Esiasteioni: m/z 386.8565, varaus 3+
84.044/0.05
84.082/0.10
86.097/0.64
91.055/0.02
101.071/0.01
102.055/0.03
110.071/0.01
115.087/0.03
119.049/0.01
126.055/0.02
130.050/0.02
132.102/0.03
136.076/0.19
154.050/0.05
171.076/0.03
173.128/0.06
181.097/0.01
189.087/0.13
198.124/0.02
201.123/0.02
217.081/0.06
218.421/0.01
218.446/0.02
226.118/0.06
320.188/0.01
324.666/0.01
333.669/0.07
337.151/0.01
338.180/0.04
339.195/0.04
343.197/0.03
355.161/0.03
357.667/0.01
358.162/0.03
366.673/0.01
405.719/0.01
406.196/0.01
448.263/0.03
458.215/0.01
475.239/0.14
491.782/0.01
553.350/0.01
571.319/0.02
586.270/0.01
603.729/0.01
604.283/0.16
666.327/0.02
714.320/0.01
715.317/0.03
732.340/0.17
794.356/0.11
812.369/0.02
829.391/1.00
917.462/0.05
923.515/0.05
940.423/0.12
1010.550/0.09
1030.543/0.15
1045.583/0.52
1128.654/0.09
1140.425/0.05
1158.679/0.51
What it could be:
#1 LSEPQEHRY - 99%
Cleavages seen: 6 of 8 | Species: Homo sapiens | Residues whose order the peaks leave open: L1-S2, R8-Y9
Interpreted peaks: y2 at 338.180, y3 at 475.239, y4 at 604.283, y5 at 732.340, y5++ at 366.673, y6 at 829.391, b2 at 201.123, y3-NH3 at 458.215, y4-H2O at 586.270, y5-H2O at 714.320, y5-NH3 at 715.317, y5-H2O++ at 357.667, y5-NH3++ at 358.162, y6-NH3 at 812.369, y6-H2O++ at 406.196, y7-H2O at 940.423, a2 at 173.128, int. SE-CO at 189.087, int. PQ-CO at 198.124, int. SE at 217.081, int. PQ at 226.118, int. EPQ-H2O at 337.151, int. EPQ at 355.161, immonium E-H2O at 84.044, immonium L/I at 86.097, immonium Q at 101.071, immonium E at 102.055, immonium H at 110.071, immonium Y at 136.076

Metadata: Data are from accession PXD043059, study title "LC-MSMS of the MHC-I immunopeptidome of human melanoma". Sample from Homo sapiens. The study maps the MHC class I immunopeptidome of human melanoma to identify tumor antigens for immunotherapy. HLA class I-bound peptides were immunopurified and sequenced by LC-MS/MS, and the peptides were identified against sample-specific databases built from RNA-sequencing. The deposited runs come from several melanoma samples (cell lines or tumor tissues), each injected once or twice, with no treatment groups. Experimental condition: extract: MHC class I immunoprecipitated peptides. The peptides were not produced by a protease digestion step. Acquisition instrument: orbitrap.